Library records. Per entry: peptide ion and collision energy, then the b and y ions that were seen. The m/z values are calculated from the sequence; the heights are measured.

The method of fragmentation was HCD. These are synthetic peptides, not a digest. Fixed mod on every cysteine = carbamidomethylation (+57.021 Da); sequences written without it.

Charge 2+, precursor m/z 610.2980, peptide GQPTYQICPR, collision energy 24
186.087 152 b2
272.172 28 y2
283.140 3 b3
384.188 7 b4
418.708 4 y6++
432.202 49 y3
517.758 999 y8++
545.286 38 y4
547.251 8 b5
673.345 54 y5
788.394 7 b7
836.408 79 y6
937.456 27 y7
948.424 10 b8
1034.509 348 y8

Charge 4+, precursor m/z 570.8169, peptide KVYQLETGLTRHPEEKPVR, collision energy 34
175.119 405 y1
228.171 85 b2
274.187 38 y2
314.692 43 y5++
371.240 402 y3
427.740 839 y7++
473.600 33 y12+++
496.270 59 y8++
499.335 290 y4
507.283 217 y13+++
519.293 180 b4
574.320 64 y9++
587.992 83 y15+++
624.844 267 y10++
628.378 287 y5
630.678 67 y16+++
632.377 118 b5
645.364 85 b11++
681.386 168 y11++
685.032 325 y17+++
709.897 657 y12++
713.894 184 b12++
718.055 169 y18+++
757.420 145 y6
760.421 999 y13++
761.419 358 b6
824.942 623 y14++
854.473 148 y7
881.484 656 y15++
945.513 189 y16++
991.532 61 y8

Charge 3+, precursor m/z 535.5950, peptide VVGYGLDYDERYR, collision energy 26
175.119 7 y1
199.144 130 b2
247.645 1 y3++
256.166 24 b3
312.167 24 y4++
338.182 3 y2
369.680 1 y5++
419.229 2 b4
451.212 49 y6++
494.283 6 y3
508.725 9 y7++
565.267 11 y8++
593.778 105 y9++
623.326 13 y4
675.310 57 y10++
703.820 999 y11++
738.353 1 y5
753.355 125 y12++
901.416 2 y6
1016.443 1 y7
1186.549 1 y9

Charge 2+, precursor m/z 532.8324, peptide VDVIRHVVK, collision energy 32
147.113 651 y1
215.103 220 b2
246.181 572 y2
314.171 124 b3
345.250 82 y3
360.711 492 b6++
376.250 52 y6++
410.245 805 b7++
425.785 757 y7++
427.255 9 b4
459.780 323 b8++
482.309 87 y4
483.298 332 y8++
583.356 225 b5
638.410 189 y5
720.415 999 b6
751.494 261 y6
819.484 913 b7
850.562 268 y7
918.552 703 b8
965.589 307 y8

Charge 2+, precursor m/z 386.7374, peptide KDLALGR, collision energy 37
175.119 999 y1
232.140 142 y2
244.129 71 b2
271.171 50 b5++
345.224 182 y3
416.262 364 y4
529.346 742 y5
644.373 677 y6

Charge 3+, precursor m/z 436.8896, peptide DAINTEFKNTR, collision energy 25
175.119 16 y1
187.071 183 b2
259.656 7 y4++
276.167 11 y2
300.155 23 b3
333.190 42 y5++
390.210 61 y3
397.711 22 y6++
448.235 165 y7++
505.257 907 y8++
518.305 47 y4
561.799 999 y9++
597.317 61 y10++
665.373 108 y5
794.416 65 y6
895.463 72 y7
1009.506 15 y8

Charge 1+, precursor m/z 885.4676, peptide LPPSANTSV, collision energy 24
211.144 182 b2
308.197 41 b3
395.229 84 b4
420.209 13 y4
466.266 265 b5
491.246 14 y5
580.309 266 b6
675.331 539 y7
681.357 426 b7
768.389 354 b8
772.384 999 y8

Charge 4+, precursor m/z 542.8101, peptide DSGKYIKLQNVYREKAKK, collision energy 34
147.113 691 y1
203.066 284 b2
275.208 168 y2
346.245 94 y3
388.183 194 b4
416.231 50 b11+++
453.258 138 b8++
459.605 106 y11+++
461.777 85 y7++
474.340 54 y4
502.303 241 y12+++
511.311 131 y8++
517.287 53 b9++
539.998 100 y13+++
551.246 383 b5
568.333 570 y9++
594.353 750 y14+++
608.332 62 b15+++
623.843 486 b11++
632.011 79 b16+++
632.362 830 y10++
637.051 305 y15+++
656.058 740 y16+++
664.330 388 b6
674.709 635 b17+++
685.069 207 y17+++
688.904 999 y11++
752.952 708 y12++
792.425 86 b7
809.494 188 y13++
891.025 232 y14++
905.509 43 b8
911.994 66 b15++
922.547 42 y7
947.513 55 b16++
1021.615 37 y8
1135.658 58 y9

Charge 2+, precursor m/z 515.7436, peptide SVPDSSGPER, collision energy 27
175.119 30 y1
187.108 55 b2
422.693 999 y8++
458.236 32 y4
545.268 30 y5
632.300 115 y6
747.327 68 y7
844.380 298 y8

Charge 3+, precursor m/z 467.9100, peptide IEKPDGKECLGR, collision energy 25
175.119 13 y1
232.140 29 y2
243.134 120 b2
253.131 4 y4++
317.652 10 y5++
345.224 24 y3
371.229 16 b3
381.700 11 y6++
384.716 15 b7++
410.211 293 y7++
449.237 19 b8++
467.724 66 y8++
505.255 68 y4
516.251 999 y9++
529.253 7 b9++
580.298 539 y10++
583.309 91 b5
585.795 4 b10++
614.306 3 b11++
634.298 85 y5
644.819 280 y11++
762.393 3 y6
768.425 12 b7
819.414 29 y7
934.441 17 y8
1031.494 32 y9